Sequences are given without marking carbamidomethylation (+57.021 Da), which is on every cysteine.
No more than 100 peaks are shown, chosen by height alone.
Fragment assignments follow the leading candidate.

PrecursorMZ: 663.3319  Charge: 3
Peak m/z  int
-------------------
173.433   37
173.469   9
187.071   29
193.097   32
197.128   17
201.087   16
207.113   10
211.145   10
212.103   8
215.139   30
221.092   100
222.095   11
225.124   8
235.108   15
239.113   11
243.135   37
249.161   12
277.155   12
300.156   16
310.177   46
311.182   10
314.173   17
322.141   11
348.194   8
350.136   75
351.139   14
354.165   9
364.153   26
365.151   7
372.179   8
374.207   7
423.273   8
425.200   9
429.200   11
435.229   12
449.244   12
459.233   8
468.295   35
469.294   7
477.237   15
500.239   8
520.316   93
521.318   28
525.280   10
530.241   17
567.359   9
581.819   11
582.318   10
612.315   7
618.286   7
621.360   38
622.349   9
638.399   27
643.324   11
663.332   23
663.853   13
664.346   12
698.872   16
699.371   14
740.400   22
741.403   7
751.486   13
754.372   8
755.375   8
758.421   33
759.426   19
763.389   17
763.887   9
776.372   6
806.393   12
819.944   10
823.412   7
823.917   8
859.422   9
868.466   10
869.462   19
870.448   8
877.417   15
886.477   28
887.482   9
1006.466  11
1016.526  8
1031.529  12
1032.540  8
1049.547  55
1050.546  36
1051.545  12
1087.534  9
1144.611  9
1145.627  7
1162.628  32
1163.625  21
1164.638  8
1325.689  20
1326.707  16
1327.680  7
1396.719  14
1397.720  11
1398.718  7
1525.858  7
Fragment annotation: 187.071 = internal GE, 193.097 = a2, 201.087 = internal EA, 207.113 = internal AY-CO, 211.145 = internal PL, 215.139 = internal EI-CO, 221.092 = b2, 222.095 = b2 13C, 225.124 = internal EI-H2O, 235.108 = internal AY, 239.113 = internal HT, 243.135 = internal EI, 249.161 = internal YL-CO, 277.155 = internal YL, 300.156 = internal GEI, 310.177 = y2, 311.182 = y2 13C, 314.173 = internal IEA, 322.141 = a3, 348.194 = internal AYL, 350.136 = b3, 351.139 = b3 13C, 354.165 = internal EIE-H2O, 364.153 = internal EAY, 372.179 = internal EIE, 374.207 = internal PLY, 429.200 = internal GEIE, 435.229 = y7-NH3++, 477.237 = internal IEAY, 520.316 = y4, 521.318 = y4 13C, 525.280 = y8++, 530.241 = internal YQHT, 581.819 = y9++, 582.318 = y9++ 13C, 621.360 = y5, 663.332 = precursor+++, 698.872 = y11++, 699.371 = y11++ 13C, 740.400 = y6-H2O, 741.403 = y6-H2O 13C, 754.372 = y12-H2O++, 758.421 = y6, 759.426 = y6 13C, 763.389 = y12++, 763.887 = y12++ 13C, 819.944 = y13++, 868.466 = y7-H2O, 869.462 = y7-NH3, 886.477 = y7, 887.482 = y7 13C, 1031.529 = y8-H2O, 1032.540 = y8-H2O 13C, 1049.547 = y8, 1050.546 = y8 13C, 1051.545 = y8 13C2, 1144.611 = y9-H2O, 1162.628 = y9, 1163.625 = y9 13C, 1164.638 = y9 13C2, 1325.689 = y10, 1396.719 = y11, 1397.720 = y11 13C, 1398.718 = y11 13C2
Peptide call: YGEIEAYLYQHTPLYK
Posterior probability: 99%
Modified residues: none
Chemical formula: C95H134N20O27
Monoisotopic mass: 1986.9727 Da
Protein match: Major outer membrane protein (HMPREF0397_1003, D5RCR8)
Protein positions: 264-279
Taxon: Fusobacterium nucleatum
Cleavage: one end was not made by the enzyme
Residues whose order the peaks leave open: Y1-G2, P13-L14, Y15-K16

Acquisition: Biological source: Fusobacterium nucleatum subsp. nucleatum ATCC 23726. Conditions of this sample: strain: ATCC 23726. enzyme=trypsin. MS2 spectra: HCD, acquired on Orbitrap Fusion.